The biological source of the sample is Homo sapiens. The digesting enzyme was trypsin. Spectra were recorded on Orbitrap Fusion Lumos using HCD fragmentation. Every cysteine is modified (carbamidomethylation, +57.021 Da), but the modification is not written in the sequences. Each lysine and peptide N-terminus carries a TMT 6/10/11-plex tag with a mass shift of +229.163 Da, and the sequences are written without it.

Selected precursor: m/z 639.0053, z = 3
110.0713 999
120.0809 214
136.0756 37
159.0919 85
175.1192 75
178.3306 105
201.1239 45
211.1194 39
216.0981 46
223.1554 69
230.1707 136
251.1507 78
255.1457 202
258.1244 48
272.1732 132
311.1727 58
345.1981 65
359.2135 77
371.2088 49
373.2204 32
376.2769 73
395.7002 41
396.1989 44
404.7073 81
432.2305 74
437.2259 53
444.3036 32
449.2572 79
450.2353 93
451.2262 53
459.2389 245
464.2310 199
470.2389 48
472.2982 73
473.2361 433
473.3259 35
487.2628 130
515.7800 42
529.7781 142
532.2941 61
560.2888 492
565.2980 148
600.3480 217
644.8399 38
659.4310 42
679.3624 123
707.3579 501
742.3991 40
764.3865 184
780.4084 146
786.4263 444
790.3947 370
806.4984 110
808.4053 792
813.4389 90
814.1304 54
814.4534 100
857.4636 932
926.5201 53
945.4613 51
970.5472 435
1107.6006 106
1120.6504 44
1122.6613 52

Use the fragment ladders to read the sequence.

The precursor has m/z 639.0053 and charge 3+, which gives a neutral mass of 1913.994 Da.

y series, C-terminal end first, starting from the mass of water plus a proton (19.018):
y1 175.1192: +156.1014 = R
y2 272.1732: +97.0540 = P
y3 373.2204: +101.0472 = T
y4 487.2628: +114.0424 = N
y5 600.3480: +113.0852 = L/I
y6 786.4263: +186.0783 = W
y7 857.4636: +71.0373 = A
y8 970.5472: +113.0836 = L/I
y9 1107.6006: +137.0534 = H
From the final y ion to the full peptide (MH+): 807.40 = an unassigned stretch

b series from the N-terminal end, starting value H+ (1.007):
b1 345.1981: +344.1908 = D with the terminal +229.16
b2 432.2305: +87.0324 = S
b3 560.2888: +128.0583 = Q
b4 707.3579: +147.0691 = F
b5 808.4053: +101.0474 = T
b6 945.4613: +137.0560 = H

Matched peptide: DSQFTHLAWINTPR. Calculated mass: 1913.995 Da. Telling L from I takes more than these masses.

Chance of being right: 0.99
Ions assigned: y1+ = 175.1192, y2+ = 272.1732, y3+ = 373.2204, y4+ = 487.2628, y5+ = 600.3480, y6+ = 786.4263, y7+ = 857.4636, y8+ = 970.5472, y9+ = 1107.6006, y12++ = 742.3991, b1+ = 345.1981, b2+ = 432.2305, b3+ = 560.2888, b4+ = 707.3579, b5+ = 808.4053, b6+ = 945.4613, b6++ = 473.2361, b7++ = 529.7781, b8++ = 565.2980, y2-NH3+ = 255.1457, y4-NH3+ = 470.2389, b5-H2O+ = 790.3947, b6-H2O++ = 464.2310, a3+ = 532.2941, a4+ = 679.3624, a5+ = 780.4084, int(SQ) = 216.0981, int(HL-CO) = 223.1554, int(HL) = 251.1507, int(AW) = 258.1244, int(LAW) = 371.2088, H immonium = 110.0713, F immonium = 120.0809, W immonium = 159.0919, whole tag = 230.1707